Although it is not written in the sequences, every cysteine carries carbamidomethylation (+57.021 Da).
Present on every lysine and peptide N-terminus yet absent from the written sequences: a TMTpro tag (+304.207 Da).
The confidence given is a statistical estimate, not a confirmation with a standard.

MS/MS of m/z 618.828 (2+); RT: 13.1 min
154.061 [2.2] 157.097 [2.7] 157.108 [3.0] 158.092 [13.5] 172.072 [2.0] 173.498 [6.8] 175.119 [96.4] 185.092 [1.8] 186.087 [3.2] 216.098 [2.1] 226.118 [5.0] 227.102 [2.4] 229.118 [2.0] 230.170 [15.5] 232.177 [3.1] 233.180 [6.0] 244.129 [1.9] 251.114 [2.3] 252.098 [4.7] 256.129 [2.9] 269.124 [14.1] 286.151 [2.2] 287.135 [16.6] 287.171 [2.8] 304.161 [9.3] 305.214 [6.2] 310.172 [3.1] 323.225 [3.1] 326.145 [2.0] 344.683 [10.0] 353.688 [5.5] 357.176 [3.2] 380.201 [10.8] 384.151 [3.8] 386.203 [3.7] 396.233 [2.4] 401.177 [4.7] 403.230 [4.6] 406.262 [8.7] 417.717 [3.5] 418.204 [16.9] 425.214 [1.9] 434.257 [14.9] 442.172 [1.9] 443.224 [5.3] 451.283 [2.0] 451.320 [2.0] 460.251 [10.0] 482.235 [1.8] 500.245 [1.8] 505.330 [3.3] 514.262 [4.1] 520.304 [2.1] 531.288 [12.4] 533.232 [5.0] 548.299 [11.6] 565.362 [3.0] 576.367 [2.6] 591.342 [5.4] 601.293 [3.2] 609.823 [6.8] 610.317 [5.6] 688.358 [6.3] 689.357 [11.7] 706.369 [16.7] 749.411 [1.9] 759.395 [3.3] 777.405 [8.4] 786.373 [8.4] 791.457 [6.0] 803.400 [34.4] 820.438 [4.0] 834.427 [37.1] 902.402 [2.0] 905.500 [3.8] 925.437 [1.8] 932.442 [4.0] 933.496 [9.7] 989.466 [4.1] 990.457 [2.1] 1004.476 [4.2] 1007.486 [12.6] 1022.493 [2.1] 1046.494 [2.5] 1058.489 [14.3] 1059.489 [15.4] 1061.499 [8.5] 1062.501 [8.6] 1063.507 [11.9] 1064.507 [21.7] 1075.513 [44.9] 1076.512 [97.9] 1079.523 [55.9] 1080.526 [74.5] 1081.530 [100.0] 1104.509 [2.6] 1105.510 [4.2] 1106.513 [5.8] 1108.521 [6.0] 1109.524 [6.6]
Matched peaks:
  157.11 y1-18
  158.09 y1-17
  175.12 y1
  216.10 SAG internal
  286.15 y2-18
  287.14 y2-17
  304.16 y2
  305.21 intact tag
  357.18 AGVE internal
  386.20 y3-17
  403.23 y3
  406.26 a1
  434.26 b1
  443.22 y4-17
  460.25 y4
  514.26 y5-17
  520.30 a2
  531.29 y5
  548.30 b2
  591.34 a3
  601.29 y6-17
  609.82 prec-18^2
  610.32 prec-17^2
  688.36 b4-18
  689.36 y7
  706.37 b4
  749.41 a5
  759.40 b5-18
  777.41 b5
  786.37 y8-17
  803.40 y8
  834.43 b6
  905.50 a7
  933.50 b7
Potential peptides: {"ENASAGVER": "99%"}
Theoretical neutral mass: 1235.6431 Da
Backbone bonds with an ion: 7 of 8
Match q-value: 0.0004
Protein's organism: Rattus norvegicus
Precursor neutral mass: 1235.641 Da
Order taken from the database: A3-S4

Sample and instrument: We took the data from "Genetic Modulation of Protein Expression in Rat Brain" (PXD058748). The sample was obtained from Rattus norvegicus. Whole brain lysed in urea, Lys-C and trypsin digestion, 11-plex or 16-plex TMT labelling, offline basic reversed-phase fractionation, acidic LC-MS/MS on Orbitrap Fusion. The enzyme used for digestion was trypsin. Spectra from Orbitrap Fusion, fragmentation method HCD.